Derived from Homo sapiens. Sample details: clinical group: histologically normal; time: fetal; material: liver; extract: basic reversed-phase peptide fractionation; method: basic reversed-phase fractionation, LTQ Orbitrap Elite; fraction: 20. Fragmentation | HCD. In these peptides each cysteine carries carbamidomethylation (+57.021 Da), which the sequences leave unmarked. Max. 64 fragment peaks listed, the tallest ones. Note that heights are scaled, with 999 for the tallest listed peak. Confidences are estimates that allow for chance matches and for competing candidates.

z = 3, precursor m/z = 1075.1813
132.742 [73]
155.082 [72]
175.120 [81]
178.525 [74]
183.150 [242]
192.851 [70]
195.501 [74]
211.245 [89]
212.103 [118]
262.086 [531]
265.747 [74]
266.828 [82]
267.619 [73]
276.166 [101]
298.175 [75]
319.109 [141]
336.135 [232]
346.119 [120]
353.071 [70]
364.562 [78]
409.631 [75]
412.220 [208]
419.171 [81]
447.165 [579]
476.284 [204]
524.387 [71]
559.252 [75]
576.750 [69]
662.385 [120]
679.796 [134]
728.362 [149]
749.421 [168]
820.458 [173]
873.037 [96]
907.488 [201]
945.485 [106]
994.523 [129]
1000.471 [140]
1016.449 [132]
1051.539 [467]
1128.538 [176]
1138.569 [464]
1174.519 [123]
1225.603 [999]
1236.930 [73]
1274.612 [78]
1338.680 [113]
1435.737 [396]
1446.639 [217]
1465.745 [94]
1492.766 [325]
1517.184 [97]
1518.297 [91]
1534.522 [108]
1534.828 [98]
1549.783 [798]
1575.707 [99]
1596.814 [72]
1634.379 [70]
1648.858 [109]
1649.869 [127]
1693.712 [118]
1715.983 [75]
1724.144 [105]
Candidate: TCGQPADKASASGSGAQVGGPISSGSSASSVTVTR picked at isotope +1
How sure: 90%
Next best: -
Mods: only the fixed ones
Elemental formula: C128H216N42O53S
Intensity explained: 69%
Bonds covered: 22 of 34
Source protein: Prelamin-A/C (LMNA, P02545)
Taxon: Homo sapiens
Order not fixed by the main ion series: T1-C2, P5-S10, A11-S12, G13-A16, S30-V31, T32-V33
Fragment annotation: 175.120: y(1), 276.166: y(2), 476.284: y(4), 662.385: y(6), 749.421: y(7), 820.458: y(8), 907.488: y(9), 994.523: y(10), 1051.539: y(11), 1138.569: y(12), 1225.603: y(13), 1338.680: y(14), 1435.737: y(15), 1492.766: y(16), 1549.783: y(17), 1648.858: y(18), 262.086: b(2), 319.109: b(3), 447.165: b(4), 1016.449: b(10), 1174.519: b(12), 1446.639: b(16), 679.796: b(15)-NH3^2, 419.171: a(4), 155.082: int(GP), 212.103: int(GGP), 298.175: int(PIS), 346.119: int(CGQ), 412.220: int(PADK), 1649.869: y(18) M+1